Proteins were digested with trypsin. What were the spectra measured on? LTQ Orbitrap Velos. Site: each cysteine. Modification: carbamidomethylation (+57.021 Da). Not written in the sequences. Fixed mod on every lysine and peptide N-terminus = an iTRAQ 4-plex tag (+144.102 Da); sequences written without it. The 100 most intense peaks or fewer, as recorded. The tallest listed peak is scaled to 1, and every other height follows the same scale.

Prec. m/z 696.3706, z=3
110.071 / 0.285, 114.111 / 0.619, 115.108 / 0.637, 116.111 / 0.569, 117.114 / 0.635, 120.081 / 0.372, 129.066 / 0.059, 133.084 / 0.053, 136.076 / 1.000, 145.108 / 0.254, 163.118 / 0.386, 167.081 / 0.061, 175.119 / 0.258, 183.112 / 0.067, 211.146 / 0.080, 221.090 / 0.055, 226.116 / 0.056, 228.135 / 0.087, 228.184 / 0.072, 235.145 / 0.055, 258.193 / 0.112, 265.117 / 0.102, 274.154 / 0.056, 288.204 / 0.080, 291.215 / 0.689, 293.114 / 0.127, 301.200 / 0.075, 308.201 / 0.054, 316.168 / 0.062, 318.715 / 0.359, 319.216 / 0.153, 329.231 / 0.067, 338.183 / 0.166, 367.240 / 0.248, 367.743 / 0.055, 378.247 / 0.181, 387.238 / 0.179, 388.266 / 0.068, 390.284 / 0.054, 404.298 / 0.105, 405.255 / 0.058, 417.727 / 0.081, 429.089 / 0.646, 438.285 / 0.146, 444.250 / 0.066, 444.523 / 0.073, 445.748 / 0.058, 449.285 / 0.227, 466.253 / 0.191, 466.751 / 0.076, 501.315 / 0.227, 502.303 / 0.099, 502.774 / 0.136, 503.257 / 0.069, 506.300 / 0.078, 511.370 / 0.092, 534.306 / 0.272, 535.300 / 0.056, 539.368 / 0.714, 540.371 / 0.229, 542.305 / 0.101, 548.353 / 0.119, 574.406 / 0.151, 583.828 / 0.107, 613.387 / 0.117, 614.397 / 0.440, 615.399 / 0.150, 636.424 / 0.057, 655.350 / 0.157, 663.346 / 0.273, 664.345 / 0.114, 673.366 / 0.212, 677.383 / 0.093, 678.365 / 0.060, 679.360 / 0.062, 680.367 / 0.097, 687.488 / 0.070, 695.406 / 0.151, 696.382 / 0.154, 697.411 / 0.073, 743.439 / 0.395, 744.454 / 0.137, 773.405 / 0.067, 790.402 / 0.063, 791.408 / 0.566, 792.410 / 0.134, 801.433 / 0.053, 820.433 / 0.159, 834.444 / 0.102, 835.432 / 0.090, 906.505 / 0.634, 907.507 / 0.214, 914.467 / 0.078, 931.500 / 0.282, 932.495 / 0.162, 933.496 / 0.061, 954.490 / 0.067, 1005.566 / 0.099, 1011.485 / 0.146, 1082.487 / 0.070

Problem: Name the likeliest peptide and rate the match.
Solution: ELFEQYGAVYEINVLR (confident, 99%)

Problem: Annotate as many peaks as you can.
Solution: reporter = 114.111, reporter = 115.108, reporter = 116.111, reporter = 117.114, imm. F = 120.081, imm. Y = 136.076, y1 = 175.119, internal-GAV = 228.135, b1 = 274.154, y2 = 288.204, b2 = 387.238, y4 = 501.315, a3 = 506.300, b3 = 534.306, y5 = 614.397, y5 iso1 = 615.399, b4 = 663.346, b4 iso1 = 664.345, y6 = 743.439, b5-H2O = 773.405, b5 = 791.408, b5 iso1 = 792.410, y7 = 906.505, y7 iso1 = 907.507, y8 = 1005.566, b7 = 1011.485

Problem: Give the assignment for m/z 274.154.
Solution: m/z 274.154, ion b1, the first residue (E), charge 1+.

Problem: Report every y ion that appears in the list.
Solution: y1, y2, y4, y5, y6, y7 and y8.